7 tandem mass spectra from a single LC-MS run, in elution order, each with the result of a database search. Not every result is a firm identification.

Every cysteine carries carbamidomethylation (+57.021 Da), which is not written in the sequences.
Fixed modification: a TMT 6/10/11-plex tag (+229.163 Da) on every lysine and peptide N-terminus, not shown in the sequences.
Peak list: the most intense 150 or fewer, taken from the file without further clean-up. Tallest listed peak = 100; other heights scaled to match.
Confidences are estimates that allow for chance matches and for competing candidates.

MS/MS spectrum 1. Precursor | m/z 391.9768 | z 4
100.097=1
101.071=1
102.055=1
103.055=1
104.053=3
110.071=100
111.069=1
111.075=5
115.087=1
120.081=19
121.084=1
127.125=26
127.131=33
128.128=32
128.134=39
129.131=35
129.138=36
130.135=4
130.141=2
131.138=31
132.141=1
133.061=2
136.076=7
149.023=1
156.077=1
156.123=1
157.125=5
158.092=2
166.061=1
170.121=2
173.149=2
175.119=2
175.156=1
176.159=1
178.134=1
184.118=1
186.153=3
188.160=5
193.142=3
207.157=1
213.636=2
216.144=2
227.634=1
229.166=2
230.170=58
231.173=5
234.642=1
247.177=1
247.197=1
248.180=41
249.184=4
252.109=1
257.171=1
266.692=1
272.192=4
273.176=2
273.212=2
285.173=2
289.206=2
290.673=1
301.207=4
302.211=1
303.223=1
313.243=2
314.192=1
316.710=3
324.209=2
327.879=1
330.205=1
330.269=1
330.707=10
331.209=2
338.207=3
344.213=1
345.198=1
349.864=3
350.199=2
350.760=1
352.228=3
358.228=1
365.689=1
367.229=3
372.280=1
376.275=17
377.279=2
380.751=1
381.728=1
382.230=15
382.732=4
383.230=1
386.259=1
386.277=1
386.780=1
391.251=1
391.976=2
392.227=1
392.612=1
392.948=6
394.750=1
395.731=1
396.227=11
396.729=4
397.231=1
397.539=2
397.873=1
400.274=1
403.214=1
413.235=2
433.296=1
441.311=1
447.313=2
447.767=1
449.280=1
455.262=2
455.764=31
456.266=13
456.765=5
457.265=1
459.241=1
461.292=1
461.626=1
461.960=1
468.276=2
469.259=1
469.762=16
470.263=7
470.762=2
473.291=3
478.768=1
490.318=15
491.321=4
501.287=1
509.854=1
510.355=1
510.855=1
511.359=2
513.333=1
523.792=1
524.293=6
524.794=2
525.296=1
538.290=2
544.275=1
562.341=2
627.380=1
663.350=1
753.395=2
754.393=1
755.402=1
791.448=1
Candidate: FLHFDVSNK [doubtful]
Assigned peaks: H immonium = 110.071; intact tag = 230.170; reporter ion = 128.134; reporter ion = 129.138; reporter ion = 129.131; reporter ion = 127.131; reporter ion = 128.128; reporter ion = 131.138; reporter ion = 127.125; F immonium = 120.081; y1 = 376.275; y6^2+ = 469.762; b2 = 490.318; y5^2+ = 396.227; y6^2+ isotope = 470.263; intact tag isotope = 231.173; H immonium isotope = 111.075; y5^2+ isotope = 396.729; reporter ion = 130.135; b2 isotope = 491.321; y2-NH3 = 473.291; y1 isotope = 377.279; b7^2+ = 538.290; y6^2+ 2nd isotope = 470.762; reporter ion = 130.141; p^4+ = 391.976; b3 = 627.380; p^4+ isotope = 392.227; y5^2+ 2nd isotope = 397.231; b3^2+ = 314.192; y4-NH3^2+ = 330.205; reporter ion isotope = 132.141; y5 = 791.448; F immonium isotope = 121.084

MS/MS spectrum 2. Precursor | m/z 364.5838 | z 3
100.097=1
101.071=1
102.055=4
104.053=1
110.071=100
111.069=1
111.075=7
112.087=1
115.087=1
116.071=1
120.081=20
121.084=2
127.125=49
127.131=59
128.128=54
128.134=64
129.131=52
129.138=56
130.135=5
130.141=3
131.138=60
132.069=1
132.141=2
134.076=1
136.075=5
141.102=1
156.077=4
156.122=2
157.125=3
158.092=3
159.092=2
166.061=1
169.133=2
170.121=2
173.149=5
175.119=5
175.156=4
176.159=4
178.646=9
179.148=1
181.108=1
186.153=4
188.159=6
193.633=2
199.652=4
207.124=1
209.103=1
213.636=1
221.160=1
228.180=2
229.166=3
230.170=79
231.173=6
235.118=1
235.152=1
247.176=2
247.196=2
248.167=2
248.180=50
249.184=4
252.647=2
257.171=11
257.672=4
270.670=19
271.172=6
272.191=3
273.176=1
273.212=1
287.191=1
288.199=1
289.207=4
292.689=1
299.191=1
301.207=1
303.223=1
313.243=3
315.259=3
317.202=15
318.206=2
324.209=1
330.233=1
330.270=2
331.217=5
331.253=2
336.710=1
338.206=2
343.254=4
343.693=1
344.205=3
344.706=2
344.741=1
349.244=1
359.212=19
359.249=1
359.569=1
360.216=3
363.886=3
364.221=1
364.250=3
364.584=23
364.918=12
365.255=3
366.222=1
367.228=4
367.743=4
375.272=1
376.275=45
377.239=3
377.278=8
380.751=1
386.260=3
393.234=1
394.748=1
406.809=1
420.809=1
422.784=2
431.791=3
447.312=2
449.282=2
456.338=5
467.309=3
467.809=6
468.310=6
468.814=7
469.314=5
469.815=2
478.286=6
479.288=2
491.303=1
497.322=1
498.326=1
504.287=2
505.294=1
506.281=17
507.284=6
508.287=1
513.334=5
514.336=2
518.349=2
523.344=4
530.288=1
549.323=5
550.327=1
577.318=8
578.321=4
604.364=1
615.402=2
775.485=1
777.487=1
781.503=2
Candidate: unknown

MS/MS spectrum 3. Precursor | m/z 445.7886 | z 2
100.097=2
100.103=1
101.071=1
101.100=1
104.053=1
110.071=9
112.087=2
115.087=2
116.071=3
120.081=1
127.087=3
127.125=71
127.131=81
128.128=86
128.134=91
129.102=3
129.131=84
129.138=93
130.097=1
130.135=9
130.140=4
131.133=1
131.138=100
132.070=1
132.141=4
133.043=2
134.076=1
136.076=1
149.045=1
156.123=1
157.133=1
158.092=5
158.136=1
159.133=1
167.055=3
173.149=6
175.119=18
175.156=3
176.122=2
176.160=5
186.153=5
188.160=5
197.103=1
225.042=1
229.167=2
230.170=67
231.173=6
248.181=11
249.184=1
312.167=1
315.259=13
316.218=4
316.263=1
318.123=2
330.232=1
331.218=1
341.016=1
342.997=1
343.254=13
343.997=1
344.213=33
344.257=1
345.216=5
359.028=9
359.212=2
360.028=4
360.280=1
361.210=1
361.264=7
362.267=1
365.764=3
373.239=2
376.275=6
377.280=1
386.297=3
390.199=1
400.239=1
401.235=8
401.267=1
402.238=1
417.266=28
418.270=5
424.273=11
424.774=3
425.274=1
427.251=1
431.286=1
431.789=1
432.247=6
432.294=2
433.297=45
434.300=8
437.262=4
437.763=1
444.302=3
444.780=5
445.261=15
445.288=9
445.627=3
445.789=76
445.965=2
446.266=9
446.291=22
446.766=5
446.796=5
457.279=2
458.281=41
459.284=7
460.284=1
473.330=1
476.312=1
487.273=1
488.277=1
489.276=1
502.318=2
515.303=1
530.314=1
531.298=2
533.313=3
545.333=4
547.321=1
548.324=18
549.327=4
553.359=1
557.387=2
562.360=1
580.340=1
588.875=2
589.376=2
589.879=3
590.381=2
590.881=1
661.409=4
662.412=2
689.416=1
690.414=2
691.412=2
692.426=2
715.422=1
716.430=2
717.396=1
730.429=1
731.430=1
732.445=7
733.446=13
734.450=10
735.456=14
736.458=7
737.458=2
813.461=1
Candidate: none found

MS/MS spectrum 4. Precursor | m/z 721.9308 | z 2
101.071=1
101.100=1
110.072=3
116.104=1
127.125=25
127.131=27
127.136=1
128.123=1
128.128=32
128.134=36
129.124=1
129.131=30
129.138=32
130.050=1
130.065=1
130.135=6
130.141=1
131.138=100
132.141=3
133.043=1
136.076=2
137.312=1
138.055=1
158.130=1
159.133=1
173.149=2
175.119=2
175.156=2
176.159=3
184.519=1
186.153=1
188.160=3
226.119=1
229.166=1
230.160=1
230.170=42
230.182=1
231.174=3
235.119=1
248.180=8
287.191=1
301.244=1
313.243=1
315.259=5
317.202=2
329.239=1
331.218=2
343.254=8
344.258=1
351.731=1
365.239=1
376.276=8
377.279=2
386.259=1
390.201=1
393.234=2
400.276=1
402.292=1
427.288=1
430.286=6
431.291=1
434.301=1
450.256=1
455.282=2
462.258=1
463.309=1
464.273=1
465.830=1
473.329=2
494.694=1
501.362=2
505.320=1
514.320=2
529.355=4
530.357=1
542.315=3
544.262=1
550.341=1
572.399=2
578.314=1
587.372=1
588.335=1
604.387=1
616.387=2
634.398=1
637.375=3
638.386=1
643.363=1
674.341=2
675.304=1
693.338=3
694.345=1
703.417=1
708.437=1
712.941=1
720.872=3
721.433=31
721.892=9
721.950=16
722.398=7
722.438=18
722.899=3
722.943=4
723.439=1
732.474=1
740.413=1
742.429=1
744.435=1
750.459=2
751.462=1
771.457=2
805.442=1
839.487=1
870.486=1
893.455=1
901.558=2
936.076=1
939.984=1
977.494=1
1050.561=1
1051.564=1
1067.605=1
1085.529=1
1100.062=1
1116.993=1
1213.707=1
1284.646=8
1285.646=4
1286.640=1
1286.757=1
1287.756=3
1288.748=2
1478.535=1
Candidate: no confident match

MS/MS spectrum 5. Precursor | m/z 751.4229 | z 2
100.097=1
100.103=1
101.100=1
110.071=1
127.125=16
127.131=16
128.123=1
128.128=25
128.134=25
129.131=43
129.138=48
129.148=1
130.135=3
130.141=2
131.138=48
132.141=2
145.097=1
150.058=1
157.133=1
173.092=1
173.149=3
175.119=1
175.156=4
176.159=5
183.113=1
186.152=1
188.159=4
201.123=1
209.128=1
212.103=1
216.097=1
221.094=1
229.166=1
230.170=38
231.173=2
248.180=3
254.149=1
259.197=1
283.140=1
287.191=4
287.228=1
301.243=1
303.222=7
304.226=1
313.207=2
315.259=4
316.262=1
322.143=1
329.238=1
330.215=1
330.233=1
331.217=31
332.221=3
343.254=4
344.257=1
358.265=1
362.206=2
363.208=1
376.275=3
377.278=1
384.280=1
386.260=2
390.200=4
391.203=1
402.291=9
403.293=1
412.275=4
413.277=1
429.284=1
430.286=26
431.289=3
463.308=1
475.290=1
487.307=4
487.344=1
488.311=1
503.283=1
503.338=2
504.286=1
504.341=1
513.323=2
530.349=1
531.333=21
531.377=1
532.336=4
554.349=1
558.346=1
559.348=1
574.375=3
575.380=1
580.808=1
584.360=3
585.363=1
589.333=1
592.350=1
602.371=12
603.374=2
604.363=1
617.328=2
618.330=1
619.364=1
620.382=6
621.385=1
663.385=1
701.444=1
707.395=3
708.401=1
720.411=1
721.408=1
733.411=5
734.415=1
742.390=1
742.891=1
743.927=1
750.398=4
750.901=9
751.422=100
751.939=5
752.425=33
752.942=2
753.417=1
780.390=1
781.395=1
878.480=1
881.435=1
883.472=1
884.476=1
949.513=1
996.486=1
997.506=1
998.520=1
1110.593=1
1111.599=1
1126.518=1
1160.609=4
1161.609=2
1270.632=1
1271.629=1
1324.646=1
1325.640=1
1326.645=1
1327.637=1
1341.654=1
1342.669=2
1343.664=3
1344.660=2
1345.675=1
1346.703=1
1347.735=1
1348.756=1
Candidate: no confident match

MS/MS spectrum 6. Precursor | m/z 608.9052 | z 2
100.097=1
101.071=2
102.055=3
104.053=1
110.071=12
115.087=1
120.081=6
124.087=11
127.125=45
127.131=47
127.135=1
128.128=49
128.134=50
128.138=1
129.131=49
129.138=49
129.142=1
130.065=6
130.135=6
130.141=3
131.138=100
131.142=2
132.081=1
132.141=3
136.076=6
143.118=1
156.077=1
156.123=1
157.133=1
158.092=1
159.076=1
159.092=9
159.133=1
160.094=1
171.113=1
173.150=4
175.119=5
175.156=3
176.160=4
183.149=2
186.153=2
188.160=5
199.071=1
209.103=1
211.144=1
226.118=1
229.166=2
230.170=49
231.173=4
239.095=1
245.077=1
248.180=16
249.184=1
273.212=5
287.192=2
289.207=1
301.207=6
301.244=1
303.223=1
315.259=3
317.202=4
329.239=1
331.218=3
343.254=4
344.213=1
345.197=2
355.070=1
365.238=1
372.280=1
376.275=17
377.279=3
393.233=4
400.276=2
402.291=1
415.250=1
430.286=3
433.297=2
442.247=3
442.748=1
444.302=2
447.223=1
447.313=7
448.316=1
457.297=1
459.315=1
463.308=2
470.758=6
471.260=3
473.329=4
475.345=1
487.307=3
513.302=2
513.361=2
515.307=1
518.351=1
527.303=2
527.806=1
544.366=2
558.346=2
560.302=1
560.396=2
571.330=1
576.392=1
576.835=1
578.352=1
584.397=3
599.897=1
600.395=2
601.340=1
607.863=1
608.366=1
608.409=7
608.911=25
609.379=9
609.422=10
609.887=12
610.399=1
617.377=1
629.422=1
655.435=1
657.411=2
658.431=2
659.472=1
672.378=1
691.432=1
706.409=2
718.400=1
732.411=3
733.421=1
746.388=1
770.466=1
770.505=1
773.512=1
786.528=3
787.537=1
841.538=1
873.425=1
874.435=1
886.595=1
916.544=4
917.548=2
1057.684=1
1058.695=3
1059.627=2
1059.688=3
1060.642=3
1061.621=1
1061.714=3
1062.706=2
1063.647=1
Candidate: TLNVLAK [leaning]
Assigned peaks: reporter ion = 131.138; reporter ion = 128.134; reporter ion = 129.138; reporter ion = 128.128; reporter ion = 129.131; intact tag = 230.170; reporter ion = 127.131; reporter ion = 127.125; y1 = 376.275; y2 = 447.313; reporter ion = 130.135; intact tag isotope = 231.173; reporter ion isotope = 132.141; y2-NH3 = 430.286; b1 = 331.218; y1 isotope = 377.279; reporter ion = 130.141; b3 = 558.346; b2 = 444.302; y3 = 560.396; p-NH3^2+ = 600.395; b4 = 657.411; reporter ion = 131.142; a1 = 303.223; y6 = 886.595; y2 isotope = 448.316; y5 = 773.512; b6 = 841.538; y4 = 659.472; b5 = 770.505; p-H2O^2+ = 599.897; reporter ion = 129.142; reporter ion = 128.138; reporter ion = 127.135; a4 = 629.422
Probably co-isolated: GILAADESTGTMAK [z=3] - b2 = 400.276; b3 = 513.361; y3 = 578.352; b4 = 584.397; b5 = 655.435; b6 = 770.466

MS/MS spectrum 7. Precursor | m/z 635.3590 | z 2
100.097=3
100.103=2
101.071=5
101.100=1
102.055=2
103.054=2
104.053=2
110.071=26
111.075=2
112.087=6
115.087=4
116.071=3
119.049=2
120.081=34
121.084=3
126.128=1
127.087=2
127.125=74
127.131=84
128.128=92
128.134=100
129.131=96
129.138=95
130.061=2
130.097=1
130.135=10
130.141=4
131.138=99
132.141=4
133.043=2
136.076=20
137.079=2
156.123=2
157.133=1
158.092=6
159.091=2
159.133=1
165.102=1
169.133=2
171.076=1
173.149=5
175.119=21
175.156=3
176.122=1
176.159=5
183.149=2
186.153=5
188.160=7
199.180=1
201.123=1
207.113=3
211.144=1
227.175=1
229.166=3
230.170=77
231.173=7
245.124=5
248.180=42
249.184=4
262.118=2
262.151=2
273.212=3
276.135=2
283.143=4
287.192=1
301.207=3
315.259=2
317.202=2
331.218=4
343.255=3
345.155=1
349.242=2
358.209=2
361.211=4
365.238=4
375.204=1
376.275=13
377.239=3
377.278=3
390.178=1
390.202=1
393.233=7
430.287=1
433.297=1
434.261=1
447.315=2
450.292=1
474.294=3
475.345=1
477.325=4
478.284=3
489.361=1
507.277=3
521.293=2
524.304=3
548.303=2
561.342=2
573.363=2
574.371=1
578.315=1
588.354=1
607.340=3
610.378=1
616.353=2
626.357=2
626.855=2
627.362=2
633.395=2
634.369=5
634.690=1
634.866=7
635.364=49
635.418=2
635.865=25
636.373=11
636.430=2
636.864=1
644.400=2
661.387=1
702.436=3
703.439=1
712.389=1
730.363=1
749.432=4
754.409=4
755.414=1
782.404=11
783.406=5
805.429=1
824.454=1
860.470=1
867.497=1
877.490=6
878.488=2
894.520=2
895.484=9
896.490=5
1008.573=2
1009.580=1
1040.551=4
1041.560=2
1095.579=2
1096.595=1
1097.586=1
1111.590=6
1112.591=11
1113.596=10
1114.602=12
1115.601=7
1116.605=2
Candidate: YQGGFLISR [fairly confident]
Intensity explained: 74% | Bond coverage: 7 of 8 | From protein: Aminopeptidase (NPEPPS, A0A669EJ52) | Species: Oreochromis niloticus | Order not fixed by the main ion series: G4-F5
Assigned peaks: reporter ion = 128.134; reporter ion = 131.138; reporter ion = 129.131; reporter ion = 129.138; reporter ion = 128.128; reporter ion = 127.131; intact tag = 230.170; reporter ion = 127.125; p^2+ = 635.364; F immonium = 120.081; p^2+ isotope = 635.865; y1 = 175.119; Y immonium = 136.076; b5 = 782.404; reporter ion = 130.135; b6 = 895.484; intact tag isotope = 231.173; b1 = 393.233; y1-NH3 = 158.092; y8 = 877.490; R-NH3 immonium = 112.087; Q immonium = 101.071; y2-NH3 = 245.124; b6 isotope = 896.490; b5 isotope = 783.406; a1 = 365.238; reporter ion isotope = 132.141; reporter ion = 130.141; y7 = 749.432; a5 = 754.409; F immonium isotope = 121.084; p-H2O^2+ 2nd isotope = 627.362; b2 = 521.293; y8 isotope = 878.488; p-H2O^2+ isotope = 626.855; p-H2O^2+ = 626.357; Y immonium isotope = 137.079; y2 = 262.151; b7 = 1008.573; y3-NH3 = 358.209; int(GGF) = 262.118; a6 = 867.497; a5 isotope = 755.414; int(GGFL) = 375.204; y8-NH3 = 860.470; b7 isotope = 1009.580; y1 isotope = 176.122; int(QGGF) = 390.178; b3 = 578.315; reporter ion = 126.128

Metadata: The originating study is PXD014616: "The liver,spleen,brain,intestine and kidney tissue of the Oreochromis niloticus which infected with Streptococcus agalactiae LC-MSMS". Sample: Oreochromis niloticus niloticus. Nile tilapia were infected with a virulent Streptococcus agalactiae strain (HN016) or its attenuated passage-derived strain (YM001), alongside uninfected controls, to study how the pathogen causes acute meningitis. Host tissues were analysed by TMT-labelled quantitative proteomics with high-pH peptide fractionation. Sample details: fraction: 10. Protein digestion was performed with trypsin. Peptides were fragmented with HCD and the spectra were recorded on Q Exactive.